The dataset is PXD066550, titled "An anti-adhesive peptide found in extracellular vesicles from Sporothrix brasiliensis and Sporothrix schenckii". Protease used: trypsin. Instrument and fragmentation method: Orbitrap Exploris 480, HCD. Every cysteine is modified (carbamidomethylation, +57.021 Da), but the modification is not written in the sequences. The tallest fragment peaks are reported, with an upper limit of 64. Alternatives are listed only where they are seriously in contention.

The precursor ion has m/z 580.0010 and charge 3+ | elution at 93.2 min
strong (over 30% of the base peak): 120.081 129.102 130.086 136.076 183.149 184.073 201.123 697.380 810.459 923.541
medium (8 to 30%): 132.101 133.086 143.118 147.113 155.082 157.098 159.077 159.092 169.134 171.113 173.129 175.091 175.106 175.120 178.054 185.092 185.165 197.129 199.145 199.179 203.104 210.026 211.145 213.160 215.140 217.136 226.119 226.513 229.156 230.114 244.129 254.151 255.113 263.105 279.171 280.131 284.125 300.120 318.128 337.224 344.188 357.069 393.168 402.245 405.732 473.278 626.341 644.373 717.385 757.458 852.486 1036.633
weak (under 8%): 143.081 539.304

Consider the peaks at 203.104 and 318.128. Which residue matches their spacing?
The gap amounts to 115.024; the matching residue is aspartate (D) at residue mass 115.027.

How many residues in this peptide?
Its length is 16 residues.

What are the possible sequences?
TTDLASLLLLASLHNR
Reliability: 98%
Other candidates: none close

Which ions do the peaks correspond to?
| m/z | ion |
|---|---|
| 810.459 | y(7) |
| 697.380 | y(6) |
| 923.541 | y(8) |
| 175.120 | y(1) |
| 626.341 | y(5) |
| 203.104 | b(2) |
| 175.106 | a(2) |
| 185.092 | b(2)-H2O |
| 1036.633 | y(9) |
| 300.120 | b(3)-H2O |
| 318.128 | b(3) |
| 405.732 | y(7)²⁺ |
| 539.304 | y(4) |